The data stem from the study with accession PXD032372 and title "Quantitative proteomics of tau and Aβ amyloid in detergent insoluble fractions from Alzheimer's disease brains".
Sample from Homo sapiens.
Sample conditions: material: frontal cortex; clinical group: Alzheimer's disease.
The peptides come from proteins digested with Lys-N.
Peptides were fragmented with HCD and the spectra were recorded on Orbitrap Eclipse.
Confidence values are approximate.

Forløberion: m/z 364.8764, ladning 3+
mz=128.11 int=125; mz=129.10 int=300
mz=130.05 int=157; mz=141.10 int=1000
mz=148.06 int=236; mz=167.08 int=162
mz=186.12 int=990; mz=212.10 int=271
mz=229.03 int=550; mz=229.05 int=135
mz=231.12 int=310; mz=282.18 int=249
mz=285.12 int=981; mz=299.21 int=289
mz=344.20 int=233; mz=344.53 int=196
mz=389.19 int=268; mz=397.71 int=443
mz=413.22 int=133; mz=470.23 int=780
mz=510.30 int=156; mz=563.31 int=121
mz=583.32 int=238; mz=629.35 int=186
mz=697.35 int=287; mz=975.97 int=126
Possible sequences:
* [Carbamidomethyl]-KLPNLGKHE | likely
* K[Carbamidomethyl]LPNLGKHE | long shot
Protein: Creatine kinase B-type (CKB, P12277); Organism: Homo sapiens; Precursor neutral mass: 1091.607 Da
Marked peaks (best match): y1-H2O+ = 130.05, b2-H2O++ = 141.10, y1+ = 148.06, b1+ = 186.12, int(PN) = 212.10, b2-NH3+ = 282.18, y2+ = 285.12, b2+ = 299.21, y7-NH3++ = 389.19, y7++ = 397.71, y4+ = 470.23, b4+ = 510.30, y5+ = 583.32, y6+ = 697.35